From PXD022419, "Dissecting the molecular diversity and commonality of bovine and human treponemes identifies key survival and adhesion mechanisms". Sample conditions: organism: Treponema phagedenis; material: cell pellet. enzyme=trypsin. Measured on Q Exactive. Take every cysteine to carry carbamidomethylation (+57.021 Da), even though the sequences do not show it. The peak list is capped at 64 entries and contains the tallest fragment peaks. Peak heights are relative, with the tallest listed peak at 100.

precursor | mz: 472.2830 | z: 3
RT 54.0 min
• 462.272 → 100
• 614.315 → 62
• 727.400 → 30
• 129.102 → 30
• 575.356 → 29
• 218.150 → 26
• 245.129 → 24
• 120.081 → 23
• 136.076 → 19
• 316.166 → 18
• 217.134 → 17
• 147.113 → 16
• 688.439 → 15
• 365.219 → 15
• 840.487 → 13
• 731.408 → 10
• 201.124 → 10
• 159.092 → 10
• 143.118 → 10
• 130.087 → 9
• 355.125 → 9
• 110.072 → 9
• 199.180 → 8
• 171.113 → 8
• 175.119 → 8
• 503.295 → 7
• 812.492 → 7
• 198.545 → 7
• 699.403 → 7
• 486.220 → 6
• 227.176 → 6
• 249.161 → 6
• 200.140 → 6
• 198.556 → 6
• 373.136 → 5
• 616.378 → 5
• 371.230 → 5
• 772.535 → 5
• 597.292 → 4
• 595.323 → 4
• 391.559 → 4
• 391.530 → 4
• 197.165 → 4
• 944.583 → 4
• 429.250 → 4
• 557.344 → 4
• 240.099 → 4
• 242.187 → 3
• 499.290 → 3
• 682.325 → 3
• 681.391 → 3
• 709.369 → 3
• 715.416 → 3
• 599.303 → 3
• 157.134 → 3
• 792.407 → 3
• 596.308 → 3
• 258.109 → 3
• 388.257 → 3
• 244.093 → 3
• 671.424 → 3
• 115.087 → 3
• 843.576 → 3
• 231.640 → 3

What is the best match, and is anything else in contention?
KIEQDLIIPFAK (99%)

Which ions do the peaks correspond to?
| m/z | ion |
|---|---|
| 120.08 | imm. F |
| 129.10 | y1-18 |
| 130.09 | y1-17 |
| 147.11 | y1 |
| 199.18 | internal-LI-28 |
| 200.14 | y2-18 |
| 201.12 | y2-17 |
| 217.13 | internal-PF-28 |
| 218.15 | y2 |
| 227.18 | internal-LI |
| 231.64 | y4(2+) |
| 240.10 | internal-EQ-18 |
| 242.19 | b2 |
| 244.09 | internal-QD |
| 245.13 | internal-PF |
| 258.11 | internal-EQ |
| 316.17 | internal-PFA |
| 355.13 | internal-EQD-18 |
| 365.22 | y3 |
| 371.23 | b3 |
| 373.14 | internal-EQD |
| 429.25 | internal-IPFA |
| 462.27 | y4 |
| 486.22 | internal-IEQD |
| 499.29 | b4 |
| 575.36 | y5 |
| 596.31 | b5-18 |
| 597.29 | b5-17 |
| 614.32 | b5 |
| 688.44 | y6 |
| 699.40 | a6 |
| 727.40 | b6 |
| 812.49 | a7 |
| 840.49 | b7 |

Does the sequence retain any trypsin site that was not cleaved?
The missed-cleavage count is 1, with no cut after K1.

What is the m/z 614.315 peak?
It is b5 at m/z 614.315: the first 5 residues (KIEQD), charge 1+.

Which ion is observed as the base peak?
That peak, m/z 462.272, is y4: the last 4 residues (PFAK), charge 1+.